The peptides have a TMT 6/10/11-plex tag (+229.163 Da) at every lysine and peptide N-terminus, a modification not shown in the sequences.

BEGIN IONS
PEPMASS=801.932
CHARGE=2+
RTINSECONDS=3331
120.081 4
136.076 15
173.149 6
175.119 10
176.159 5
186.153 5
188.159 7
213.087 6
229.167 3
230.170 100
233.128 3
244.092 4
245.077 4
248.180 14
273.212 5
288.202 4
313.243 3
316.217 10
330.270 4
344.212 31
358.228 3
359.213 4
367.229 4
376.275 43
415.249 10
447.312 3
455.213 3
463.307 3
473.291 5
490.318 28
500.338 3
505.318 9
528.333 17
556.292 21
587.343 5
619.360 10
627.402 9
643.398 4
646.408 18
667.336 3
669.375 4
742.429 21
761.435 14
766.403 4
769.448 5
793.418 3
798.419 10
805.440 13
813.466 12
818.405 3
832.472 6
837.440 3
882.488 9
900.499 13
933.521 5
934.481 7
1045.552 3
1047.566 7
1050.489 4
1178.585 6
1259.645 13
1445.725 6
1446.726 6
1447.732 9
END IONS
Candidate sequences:
1. NPDIEWNEK - firm, 99%
Modified residues: only the fixed ones
Chemical formula: C66[13C]8H113N15[15N]2O22
Monoisotopic mass: 1601.8455 Da
Share of listed intensity explained: 45%
Bond coverage: 7 of 8
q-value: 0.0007
Observed mass: 1601.849 Da
Explained peaks: 230.170 is tag ion, 316.217 is a1, 344.212 is b1, 376.275 is y1, 455.213 is internal PDIE, 505.318 is y2, 556.292 is b3, 619.360 is y3, 669.375 is b4, 793.418 is precursor-NH3^2, 798.419 is b5, 805.440 is y4, 934.481 is y5, 1047.566 is y6, 1259.645 is y8

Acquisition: The biological material was derived from Drosophila melanogaster. Recorded for this sample: run type: fraction series; strain: w1118; material: thorax (skeletal muscle), male; mixed conditions: age 1 week and 8 weeks; fraction: 7. The sample was digested using trypsin. The fragmentation method was HCD, and the measurements were made on Orbitrap Fusion.